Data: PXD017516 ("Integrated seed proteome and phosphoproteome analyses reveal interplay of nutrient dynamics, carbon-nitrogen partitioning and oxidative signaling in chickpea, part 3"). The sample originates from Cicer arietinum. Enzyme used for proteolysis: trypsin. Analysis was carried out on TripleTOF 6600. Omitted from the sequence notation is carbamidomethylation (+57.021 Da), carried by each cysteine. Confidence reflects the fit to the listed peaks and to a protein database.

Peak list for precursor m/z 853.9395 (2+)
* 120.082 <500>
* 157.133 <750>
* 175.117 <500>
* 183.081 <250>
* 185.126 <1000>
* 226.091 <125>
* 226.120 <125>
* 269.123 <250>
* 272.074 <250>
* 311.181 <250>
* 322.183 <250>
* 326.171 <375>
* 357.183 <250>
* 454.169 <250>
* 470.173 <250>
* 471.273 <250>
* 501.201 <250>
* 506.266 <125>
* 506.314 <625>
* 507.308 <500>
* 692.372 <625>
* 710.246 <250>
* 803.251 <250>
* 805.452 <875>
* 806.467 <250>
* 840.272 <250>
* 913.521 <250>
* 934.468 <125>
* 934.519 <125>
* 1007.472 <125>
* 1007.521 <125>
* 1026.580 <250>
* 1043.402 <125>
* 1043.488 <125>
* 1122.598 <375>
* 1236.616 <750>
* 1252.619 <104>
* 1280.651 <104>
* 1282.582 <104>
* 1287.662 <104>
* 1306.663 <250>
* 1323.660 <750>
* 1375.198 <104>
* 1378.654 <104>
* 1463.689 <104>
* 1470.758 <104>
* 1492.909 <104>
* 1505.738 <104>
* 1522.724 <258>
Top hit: AIAQSNSTEIADALFR
Assignment confidence: 0.99
Lower-ranked matches: nothing close
PTMs: none | Formula: C73H119N21O26 | Theoretical neutral mass: 1705.8635 Da | Share of listed intensity explained: 51% | Source protein: Zinc finger protein ZPR1-like isoform X1 (LOC101505357, A0A1S2YJ78) | Residues: 266-281 | Protein's organism: Cicer arietinum | Neutral mass: 1705.864 Da | Order not fixed by the main ion series: A1-I2, A3-Q4, S7-E9, A11-D12, A13-L14
Labelled peaks: 175.117 = y1, 322.183 = y2, 506.314 = y4, 692.372 = y6, 805.452 = y7, 1122.598 = y10, 1236.616 = y11, 1323.660 = y12, 1522.724 = y14, 185.126 = b2, 1505.738 = y14-NH3, 157.133 = a2, 120.082 = F immonium